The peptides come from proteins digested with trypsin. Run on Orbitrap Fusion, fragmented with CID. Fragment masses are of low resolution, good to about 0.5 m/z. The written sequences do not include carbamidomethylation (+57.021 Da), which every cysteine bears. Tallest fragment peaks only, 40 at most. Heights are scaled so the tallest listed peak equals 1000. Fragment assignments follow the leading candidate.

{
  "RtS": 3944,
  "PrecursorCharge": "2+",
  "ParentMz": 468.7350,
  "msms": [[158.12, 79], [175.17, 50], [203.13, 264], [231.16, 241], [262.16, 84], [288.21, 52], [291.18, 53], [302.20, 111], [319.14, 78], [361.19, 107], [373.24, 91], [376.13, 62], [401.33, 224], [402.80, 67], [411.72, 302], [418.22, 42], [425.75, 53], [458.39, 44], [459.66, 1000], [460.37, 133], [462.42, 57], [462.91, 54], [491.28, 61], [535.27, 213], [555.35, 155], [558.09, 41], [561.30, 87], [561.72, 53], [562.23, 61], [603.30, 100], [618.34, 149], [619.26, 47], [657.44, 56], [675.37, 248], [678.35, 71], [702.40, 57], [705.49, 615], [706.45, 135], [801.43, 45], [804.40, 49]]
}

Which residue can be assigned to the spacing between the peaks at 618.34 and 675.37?
The match is glycine (G): gap 57.03, residue mass 57.02.

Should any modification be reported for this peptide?
No, none.

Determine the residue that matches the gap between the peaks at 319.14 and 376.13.
A residue mass of 57.02, that of glycine (G), matches the observed gap of 56.99.

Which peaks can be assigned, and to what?
y1 +R (175.17) | y2 +W (361.19) | y4 +TV (561.30) | y5 +G (618.34) | y6 +G (675.37) | y7^2+ +F (411.72) | b3 +GGF (262.16) | b4 +G (319.14) | b5 +G (376.13) | y1-NH3 (158.12) | y6-H2O (657.44) | y7-H2O (804.40) | a4 (291.18) | prec-H2O^2+ (459.66) | y5 iso1 (619.26)

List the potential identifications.
GGFGGTVWR, 0.99

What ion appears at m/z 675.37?
m/z 675.37 is labelled y6, which refers to the last 6 residues (GGTVWR), charge 1+.